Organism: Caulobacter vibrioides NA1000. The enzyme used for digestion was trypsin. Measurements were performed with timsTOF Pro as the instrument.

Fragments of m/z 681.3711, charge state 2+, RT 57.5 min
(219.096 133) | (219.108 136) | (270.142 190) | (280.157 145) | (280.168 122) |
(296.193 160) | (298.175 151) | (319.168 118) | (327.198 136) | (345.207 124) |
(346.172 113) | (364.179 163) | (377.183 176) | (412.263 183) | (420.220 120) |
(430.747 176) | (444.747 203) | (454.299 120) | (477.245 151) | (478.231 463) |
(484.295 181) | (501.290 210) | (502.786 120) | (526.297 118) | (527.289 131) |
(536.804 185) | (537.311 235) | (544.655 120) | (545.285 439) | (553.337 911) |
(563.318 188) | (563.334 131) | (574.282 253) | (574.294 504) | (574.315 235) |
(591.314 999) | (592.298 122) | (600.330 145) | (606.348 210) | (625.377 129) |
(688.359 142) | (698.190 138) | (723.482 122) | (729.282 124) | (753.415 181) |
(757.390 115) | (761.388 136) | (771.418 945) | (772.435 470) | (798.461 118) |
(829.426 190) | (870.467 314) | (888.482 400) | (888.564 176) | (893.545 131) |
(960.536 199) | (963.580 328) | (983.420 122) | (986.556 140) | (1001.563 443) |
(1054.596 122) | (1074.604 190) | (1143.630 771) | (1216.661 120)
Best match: SYLNIPSIIAAAE (0.99)
Modified residues: none; Calculated mass: 1360.7238 Da; Error: +2.8 ppm; Bonds covered: 6 of 12; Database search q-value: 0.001; Protein match: Biotin carboxylase (CCNA_01961, A0A0H3CAS3); Position in protein: 59-71; Organism: Caulobacter vibrioides; Observed mass: 1360.728 Da; Order not shown by the fragments: S1-N4, S7-I8, A12-E13
Fragment matches: 219.10 = y2, 298.18 = internal IPS, 346.17 = b3-H2O, 478.23 = b4, 563.32 = a5, 574.28 = b5-NH3, 591.31 = b5, 688.36 = b6, 753.42 = y8-H2O, 757.39 = b7-H2O, 771.42 = y8, 870.47 = b8-H2O, 888.48 = b8, 1001.56 = b9, 1054.60 = b10-H2O, 1143.63 = b11